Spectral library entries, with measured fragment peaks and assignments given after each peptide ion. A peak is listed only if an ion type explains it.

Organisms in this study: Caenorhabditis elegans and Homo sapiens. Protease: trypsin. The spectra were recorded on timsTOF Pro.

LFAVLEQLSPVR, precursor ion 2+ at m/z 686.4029
941.546(100) (y8)
828.442(68) (y7)
1111.635(46) (y10)
556.327(28) (y10 2+)
371.240(19) (y3)
1040.623(17) (y9)
571.363(16) (y5)
801.454(14) (b7)
341.205(14) (y6-H2O 2+)
332.196(13) (b3)
458.269(13) (y4)
699.402(9) (y6)
673.397(8) (b6)
261.157(8) (b2)
773.451(4) (a7)
924.509(3) (y8-NH3)
ID confidence: 0.99